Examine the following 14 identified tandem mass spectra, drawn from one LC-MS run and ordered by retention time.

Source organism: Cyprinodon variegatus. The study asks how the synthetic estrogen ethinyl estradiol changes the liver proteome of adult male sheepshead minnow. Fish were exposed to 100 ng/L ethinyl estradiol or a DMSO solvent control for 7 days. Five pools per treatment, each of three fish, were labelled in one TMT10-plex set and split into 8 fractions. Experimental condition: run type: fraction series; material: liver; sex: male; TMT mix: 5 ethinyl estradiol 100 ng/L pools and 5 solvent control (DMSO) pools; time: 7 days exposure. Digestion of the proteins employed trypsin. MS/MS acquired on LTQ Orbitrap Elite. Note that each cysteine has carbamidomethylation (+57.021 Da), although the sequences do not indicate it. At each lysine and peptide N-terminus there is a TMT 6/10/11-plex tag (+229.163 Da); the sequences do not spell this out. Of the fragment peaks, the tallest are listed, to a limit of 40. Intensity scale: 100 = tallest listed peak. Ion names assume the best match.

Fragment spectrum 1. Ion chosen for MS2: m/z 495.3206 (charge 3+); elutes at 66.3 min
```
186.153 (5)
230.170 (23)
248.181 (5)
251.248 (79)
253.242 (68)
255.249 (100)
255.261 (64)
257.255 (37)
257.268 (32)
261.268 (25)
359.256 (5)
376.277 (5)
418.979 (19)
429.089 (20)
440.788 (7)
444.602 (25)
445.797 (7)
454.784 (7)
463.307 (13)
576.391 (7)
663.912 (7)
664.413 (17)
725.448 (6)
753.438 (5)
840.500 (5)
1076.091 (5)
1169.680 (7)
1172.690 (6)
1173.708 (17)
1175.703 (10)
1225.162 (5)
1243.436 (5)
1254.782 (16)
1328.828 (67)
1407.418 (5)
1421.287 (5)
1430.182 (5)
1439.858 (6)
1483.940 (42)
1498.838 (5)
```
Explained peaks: y1 (376.277), y2 (463.307), y3 (576.391), y5 (840.500), b4^2+ (454.784), p (1483.940), intact tag (230.170)
Proposed sequence: GKTYISK, probable, 90%
Modified residues: only the fixed ones; Theoretical neutral mass: 1482.9378 Da; Share of listed intensity explained: 13%

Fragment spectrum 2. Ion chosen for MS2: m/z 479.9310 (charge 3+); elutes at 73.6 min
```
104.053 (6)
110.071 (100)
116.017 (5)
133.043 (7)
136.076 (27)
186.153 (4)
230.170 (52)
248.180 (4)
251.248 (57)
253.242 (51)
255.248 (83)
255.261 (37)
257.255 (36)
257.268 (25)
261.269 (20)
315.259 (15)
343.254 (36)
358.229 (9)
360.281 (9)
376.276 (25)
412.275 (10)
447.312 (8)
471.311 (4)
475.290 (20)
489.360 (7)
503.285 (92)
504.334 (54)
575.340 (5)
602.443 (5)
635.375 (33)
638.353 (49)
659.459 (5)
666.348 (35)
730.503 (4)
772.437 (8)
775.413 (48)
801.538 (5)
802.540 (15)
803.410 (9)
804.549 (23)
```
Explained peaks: y1 (376.276), y2 (447.312), y3 (504.334), y4 (635.375), y5 (772.437), b1 (343.254), b2 (503.285), b3 (666.348), b4 (803.410), a1 (315.259), a2 (475.290), a3 (638.353), a4 (775.413), M immonium (104.053), H immonium (110.071), C(cam) immonium (133.043), Y immonium (136.076), intact tag (230.170)
Proposed sequence: ICYHMGAK, secure, 99%
Modified residues: only the fixed ones; Theoretical neutral mass: 1436.7674 Da; Share of listed intensity explained: 59%; Source protein: Peroxisomal sarcosine oxidase (A0A3Q2CPC8); Species: Cyprinodon variegatus

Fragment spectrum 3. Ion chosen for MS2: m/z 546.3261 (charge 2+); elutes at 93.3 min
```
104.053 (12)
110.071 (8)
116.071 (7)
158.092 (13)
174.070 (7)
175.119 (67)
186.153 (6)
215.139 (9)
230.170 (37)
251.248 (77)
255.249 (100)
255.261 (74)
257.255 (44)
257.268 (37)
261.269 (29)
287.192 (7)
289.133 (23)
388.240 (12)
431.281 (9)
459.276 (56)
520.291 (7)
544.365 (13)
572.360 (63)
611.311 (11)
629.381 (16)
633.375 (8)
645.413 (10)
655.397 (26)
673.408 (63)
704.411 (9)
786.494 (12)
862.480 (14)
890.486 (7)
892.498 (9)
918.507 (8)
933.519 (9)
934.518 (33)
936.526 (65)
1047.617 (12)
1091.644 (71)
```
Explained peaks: y1 (175.119), y4 (520.291), y5 (633.375), y6 (704.411), b1 (287.192), b2 (388.240), b3 (459.276), b4 (572.360), b5 (673.408), b6 (786.494), y1-17 (158.092), y2-17 (289.133), b5-18 (655.397), a3 (431.281), a4 (544.365), a5 (645.413), p (1091.644), M immonium (104.053), intact tag (230.170)
Proposed sequence: GTALTLMR, secure, 99%
Modified residues: only the fixed ones; Theoretical neutral mass: 1090.6372 Da; Share of listed intensity explained: 47%

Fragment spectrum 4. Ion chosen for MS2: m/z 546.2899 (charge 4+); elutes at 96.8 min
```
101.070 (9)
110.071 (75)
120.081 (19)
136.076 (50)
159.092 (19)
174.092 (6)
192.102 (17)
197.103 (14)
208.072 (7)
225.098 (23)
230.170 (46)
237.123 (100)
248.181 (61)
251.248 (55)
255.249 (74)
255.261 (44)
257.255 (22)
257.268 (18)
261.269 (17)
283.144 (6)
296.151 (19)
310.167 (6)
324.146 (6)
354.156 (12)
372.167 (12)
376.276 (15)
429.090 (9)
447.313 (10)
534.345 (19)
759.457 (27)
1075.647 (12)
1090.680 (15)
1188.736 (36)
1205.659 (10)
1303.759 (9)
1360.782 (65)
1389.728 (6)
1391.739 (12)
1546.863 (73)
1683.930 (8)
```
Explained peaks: y1 (376.276), y2 (447.313), y3 (534.345), y5 (759.457), int. FSH-18 (354.156), int. FSH (372.167), Q immonium (101.070), H immonium (110.071), F immonium (120.081), Y immonium (136.076), W immonium (159.092), intact tag (230.170)
Proposed sequence: TYFSHWGDLSPQSAK, probable, 90%
Modified residues: only the fixed ones; Theoretical neutral mass: 2181.1260 Da; Share of listed intensity explained: 29%; Source protein: Hemoglobin subunit alpha-B-like (A0A3Q2FW46); Species: Cyprinodon variegatus

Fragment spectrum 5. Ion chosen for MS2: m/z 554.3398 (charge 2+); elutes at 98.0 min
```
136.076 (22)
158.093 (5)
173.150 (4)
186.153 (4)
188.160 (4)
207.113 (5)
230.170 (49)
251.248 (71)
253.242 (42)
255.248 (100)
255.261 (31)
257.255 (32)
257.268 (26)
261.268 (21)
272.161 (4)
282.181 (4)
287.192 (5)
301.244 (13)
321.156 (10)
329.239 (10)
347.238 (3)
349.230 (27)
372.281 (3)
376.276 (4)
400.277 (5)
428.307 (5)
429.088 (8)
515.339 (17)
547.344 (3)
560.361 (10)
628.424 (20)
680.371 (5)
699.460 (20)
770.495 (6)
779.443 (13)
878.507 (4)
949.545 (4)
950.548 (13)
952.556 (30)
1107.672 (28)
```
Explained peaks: y6 (680.371), y7 (779.443), b1 (329.239), b2 (428.307), b3 (515.339), b4 (628.424), b5 (699.460), b6 (770.495), y1-17 (158.093), y2-17 (321.156), a1 (301.244), p (1107.672), int. SLA (272.161), Y immonium (136.076), intact tag (230.170)
Proposed sequence: VVSLAAYR, secure, 99%
Modified residues: only the fixed ones; Theoretical neutral mass: 1106.6651 Da; Share of listed intensity explained: 33%

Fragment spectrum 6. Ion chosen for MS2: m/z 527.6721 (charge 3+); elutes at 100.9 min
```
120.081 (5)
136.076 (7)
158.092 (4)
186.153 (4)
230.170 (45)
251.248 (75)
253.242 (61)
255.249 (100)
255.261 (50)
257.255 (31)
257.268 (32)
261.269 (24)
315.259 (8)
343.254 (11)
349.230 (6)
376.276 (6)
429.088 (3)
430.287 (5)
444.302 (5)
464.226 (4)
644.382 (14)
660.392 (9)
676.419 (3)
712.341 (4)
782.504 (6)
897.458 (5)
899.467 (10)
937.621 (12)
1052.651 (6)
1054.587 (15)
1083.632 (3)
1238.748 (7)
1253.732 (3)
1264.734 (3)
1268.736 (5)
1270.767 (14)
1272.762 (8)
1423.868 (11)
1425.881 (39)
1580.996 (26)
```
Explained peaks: y1 (376.276), y4 (937.621), y5 (1052.651), y7 (1238.748), b1 (343.254), b2 (430.287), b4 (644.382), a1 (315.259), p (1580.996), F immonium (120.081), intact tag (230.170)
Proposed sequence: LSVDFGKK, probable, 90%
Modified residues: only the fixed ones; Theoretical neutral mass: 1579.9906 Da; Share of listed intensity explained: 21%; Source protein: Tubulin alpha chain (A0A3Q2E6D1); Species: Cyprinodon variegatus

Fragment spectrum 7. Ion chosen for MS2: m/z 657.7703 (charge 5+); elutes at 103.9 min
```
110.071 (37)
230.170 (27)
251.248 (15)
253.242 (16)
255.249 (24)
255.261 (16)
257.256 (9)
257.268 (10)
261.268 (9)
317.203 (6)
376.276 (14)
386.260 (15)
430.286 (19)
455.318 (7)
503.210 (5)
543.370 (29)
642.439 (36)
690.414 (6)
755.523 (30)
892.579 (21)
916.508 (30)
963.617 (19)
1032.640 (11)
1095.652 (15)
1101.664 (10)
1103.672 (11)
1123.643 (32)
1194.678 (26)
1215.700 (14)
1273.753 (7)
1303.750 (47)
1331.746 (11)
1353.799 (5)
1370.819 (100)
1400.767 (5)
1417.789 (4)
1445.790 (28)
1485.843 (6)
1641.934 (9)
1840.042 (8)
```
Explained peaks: y1 (376.276), y3 (690.414), y5 (916.508), y7 (1370.819), y8 (1485.843), y10 (1641.934), y12 (1840.042), b1 (317.203), b2 (430.286), b3 (543.370), b4 (642.439), b5 (755.523), b6 (892.579), b7 (963.617), b8 (1123.643), b9 (1194.678), b10 (1331.746), b11 (1445.790), y7-17 (1353.799), a8 (1095.652), a10 (1303.750), a11 (1417.789), int. PK (455.318), H immonium (110.071), intact tag (230.170)
Proposed sequence: SIIVLHACAHNPTGVDPKPEQWK, secure, 99%
Modified residues: only the fixed ones; Theoretical neutral mass: 3283.8108 Da; Share of listed intensity explained: 76%; Source protein: Aspartate aminotransferase (A0A3Q2FD41); Species: Cyprinodon variegatus

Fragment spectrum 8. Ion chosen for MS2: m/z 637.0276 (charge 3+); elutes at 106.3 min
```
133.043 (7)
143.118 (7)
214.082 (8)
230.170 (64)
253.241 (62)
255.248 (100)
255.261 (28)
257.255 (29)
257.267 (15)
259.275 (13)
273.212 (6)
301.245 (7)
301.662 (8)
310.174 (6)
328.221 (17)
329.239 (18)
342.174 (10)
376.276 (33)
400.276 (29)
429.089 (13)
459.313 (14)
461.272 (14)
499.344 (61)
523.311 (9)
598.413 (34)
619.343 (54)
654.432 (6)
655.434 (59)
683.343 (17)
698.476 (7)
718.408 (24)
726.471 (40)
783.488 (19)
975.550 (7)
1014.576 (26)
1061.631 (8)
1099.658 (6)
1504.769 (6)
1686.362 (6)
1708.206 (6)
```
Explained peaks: y1 (376.276), y2 (523.311), y3 (683.343), y3^2+ (342.174), b1 (329.239), b2 (400.276), b3 (499.344), b4 (598.413), b5 (655.434), b6 (726.471), b7 (783.488), b10 (1014.576), y2-64 (459.313), y3-64 (619.343), y3-64^2+ (310.174), y4-64 (718.408), y7-64 (975.550), a1 (301.245), a6 (698.476), C(cam) immonium (133.043), intact tag (230.170)
Proposed sequence: VAVVGAGSSGLVCM(ox)K, secure, 99%
Modified residues: oxidation on M14; Theoretical neutral mass: 1908.0578 Da; Share of listed intensity explained: 60%; Source protein: Flavin-containing monooxygenase (A0A3Q2FPE0); Species: Cyprinodon variegatus

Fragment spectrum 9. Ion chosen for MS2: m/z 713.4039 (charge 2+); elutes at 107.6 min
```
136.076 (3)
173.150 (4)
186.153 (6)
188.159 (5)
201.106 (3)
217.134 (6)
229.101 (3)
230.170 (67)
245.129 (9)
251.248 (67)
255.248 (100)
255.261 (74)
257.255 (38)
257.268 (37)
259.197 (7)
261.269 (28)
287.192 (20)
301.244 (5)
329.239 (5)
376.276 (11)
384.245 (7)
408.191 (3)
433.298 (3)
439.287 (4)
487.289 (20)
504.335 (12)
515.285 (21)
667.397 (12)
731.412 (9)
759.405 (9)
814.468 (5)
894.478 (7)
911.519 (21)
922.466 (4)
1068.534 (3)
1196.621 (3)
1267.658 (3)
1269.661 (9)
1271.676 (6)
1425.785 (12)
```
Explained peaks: y1 (376.276), y2 (504.335), y3 (667.397), y4 (814.468), y5 (911.519), b1 (287.192), b2 (384.245), b3 (515.285), b5 (759.405), b6 (922.466), a1 (259.197), a3 (487.289), a5 (731.412), a6 (894.478), int. PFY (408.191), Y immonium (136.076), intact tag (230.170)
Proposed sequence: GPMPFYQK, secure, 99%
Modified residues: only the fixed ones; Theoretical neutral mass: 1424.7892 Da; Share of listed intensity explained: 35%; Source protein: Mitochondrial dicarboxylate carrier (A0A3Q2D7N2); Species: Cyprinodon variegatus

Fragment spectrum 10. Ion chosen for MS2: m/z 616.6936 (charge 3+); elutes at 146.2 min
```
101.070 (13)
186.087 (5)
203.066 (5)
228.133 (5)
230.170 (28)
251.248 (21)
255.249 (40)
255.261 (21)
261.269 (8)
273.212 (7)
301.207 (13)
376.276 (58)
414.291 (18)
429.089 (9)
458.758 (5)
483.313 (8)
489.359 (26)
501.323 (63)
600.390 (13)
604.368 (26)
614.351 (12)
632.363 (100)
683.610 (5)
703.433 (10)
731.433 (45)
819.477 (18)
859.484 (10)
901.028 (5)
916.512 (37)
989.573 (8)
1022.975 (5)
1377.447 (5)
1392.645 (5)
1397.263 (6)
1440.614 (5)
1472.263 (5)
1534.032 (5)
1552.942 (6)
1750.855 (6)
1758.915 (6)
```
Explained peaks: y1 (376.276), y2 (489.359), y5 (819.477), b1 (301.207), b2 (414.291), b3 (501.323), b4 (632.363), b5 (731.433), b6 (859.484), b7 (916.512), y3-17 (600.390), b3-18 (483.313), b4-18 (614.351), a1 (273.212), a4 (604.368), a5 (703.433), int. QG (186.087), int. SD (203.066), int. VQ (228.133), Q immonium (101.070), intact tag (230.170)
Proposed sequence: ALSMVQGLSDQLK, secure, 99%
Modified residues: only the fixed ones; Theoretical neutral mass: 1847.0592 Da; Share of listed intensity explained: 75%; Source protein: Perilipin (A0A3Q2DS47); Species: Cyprinodon variegatus

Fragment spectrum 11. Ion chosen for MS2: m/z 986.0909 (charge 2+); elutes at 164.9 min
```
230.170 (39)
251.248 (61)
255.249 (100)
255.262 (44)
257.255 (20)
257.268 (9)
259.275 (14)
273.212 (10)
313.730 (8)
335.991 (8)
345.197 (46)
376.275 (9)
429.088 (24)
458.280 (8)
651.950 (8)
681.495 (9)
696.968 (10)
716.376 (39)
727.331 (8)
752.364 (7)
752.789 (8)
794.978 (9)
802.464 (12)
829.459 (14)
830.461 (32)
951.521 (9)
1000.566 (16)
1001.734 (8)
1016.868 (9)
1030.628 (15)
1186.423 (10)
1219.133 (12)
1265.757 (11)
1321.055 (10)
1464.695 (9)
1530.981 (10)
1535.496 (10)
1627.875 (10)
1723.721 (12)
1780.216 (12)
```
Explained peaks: y1 (376.275), b1 (345.197), b2 (458.280), b5 (716.376), b6 (829.459), intact tag (230.170)
Proposed sequence: DINSGLIGPLLICK, probable, 90%
Modified residues: only the fixed ones; Theoretical neutral mass: 1970.1640 Da; Share of listed intensity explained: 22%; Source protein: ferroxidase (A0A3Q2CWC1); Species: Cyprinodon variegatus

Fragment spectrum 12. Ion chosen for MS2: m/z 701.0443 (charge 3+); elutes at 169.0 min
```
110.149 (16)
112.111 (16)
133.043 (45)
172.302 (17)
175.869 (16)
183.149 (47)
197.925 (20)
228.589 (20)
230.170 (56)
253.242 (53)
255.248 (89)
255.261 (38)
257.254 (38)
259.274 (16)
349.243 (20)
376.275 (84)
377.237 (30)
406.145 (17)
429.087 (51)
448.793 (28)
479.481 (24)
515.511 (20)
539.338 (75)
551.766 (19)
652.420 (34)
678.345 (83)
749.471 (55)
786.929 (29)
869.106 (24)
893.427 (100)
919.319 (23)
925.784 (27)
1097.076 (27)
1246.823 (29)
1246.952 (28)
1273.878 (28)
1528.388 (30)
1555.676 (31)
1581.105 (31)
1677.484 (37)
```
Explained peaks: y1 (376.275), y2 (539.338), y3 (652.420), y4 (749.471), b1 (377.237), b3 (678.345), b6 (893.427), a1 (349.243), C(cam) immonium (133.043), intact tag (230.170)
Proposed sequence: FWDASGVCLSPLYK, secure, 99%
Modified residues: only the fixed ones; Theoretical neutral mass: 2100.1120 Da; Share of listed intensity explained: 40%; Source protein: LLGL scribble cell polarity complex component 2 (A0A3Q2DP60); Species: Cyprinodon variegatus

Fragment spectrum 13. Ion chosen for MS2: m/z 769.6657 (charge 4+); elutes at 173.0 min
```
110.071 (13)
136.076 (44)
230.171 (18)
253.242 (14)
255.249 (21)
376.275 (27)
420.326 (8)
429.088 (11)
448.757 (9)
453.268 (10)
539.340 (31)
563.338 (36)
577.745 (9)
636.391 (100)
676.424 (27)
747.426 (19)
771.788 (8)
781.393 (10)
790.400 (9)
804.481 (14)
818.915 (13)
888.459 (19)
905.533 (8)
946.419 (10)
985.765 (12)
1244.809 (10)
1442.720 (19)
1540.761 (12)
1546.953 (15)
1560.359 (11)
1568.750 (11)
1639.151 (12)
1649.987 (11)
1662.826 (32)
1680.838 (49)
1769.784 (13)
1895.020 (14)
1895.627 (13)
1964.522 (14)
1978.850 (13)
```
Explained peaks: y1 (376.275), y2 (539.340), y3 (636.391), b3 (563.338), b4 (676.424), b5 (804.481), b6 (905.533), b12^2+ (790.400), b13 (1680.838), y4-17 (747.426), b12-18^2+ (781.393), b13-18 (1662.826), b14-18^2+ (888.459), H immonium (110.071), Y immonium (136.076), intact tag (230.171)
Proposed sequence: YAVIQTYGDTTHTLIEYLQPYK, probable, 90%
Modified residues: only the fixed ones; Theoretical neutral mass: 3074.6370 Da; Share of listed intensity explained: 61%

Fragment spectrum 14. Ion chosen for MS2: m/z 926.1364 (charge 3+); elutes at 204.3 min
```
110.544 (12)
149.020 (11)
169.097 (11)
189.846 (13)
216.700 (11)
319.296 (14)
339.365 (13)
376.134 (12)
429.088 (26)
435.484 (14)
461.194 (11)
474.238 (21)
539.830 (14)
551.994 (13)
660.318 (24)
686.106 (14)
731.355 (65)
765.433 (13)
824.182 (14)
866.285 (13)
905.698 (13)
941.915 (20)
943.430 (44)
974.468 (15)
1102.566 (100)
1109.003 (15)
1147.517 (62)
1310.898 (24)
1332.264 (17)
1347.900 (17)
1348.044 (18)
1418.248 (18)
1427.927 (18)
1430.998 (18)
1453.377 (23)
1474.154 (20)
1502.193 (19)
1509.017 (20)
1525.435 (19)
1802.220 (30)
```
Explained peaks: y11 (1102.566), b2 (474.238), b3 (660.318), b4 (731.355), b6 (943.430), b8 (1147.517)
Proposed sequence: EDWAPDFGPALFVPSWGATVTGAR, probable, 90%
Modified residues: only the fixed ones; Theoretical neutral mass: 2775.3860 Da; Share of listed intensity explained: 36%; Source protein: Formimidoyltransferase-cyclodeaminase (A0A3Q2GP33); Species: Cyprinodon variegatus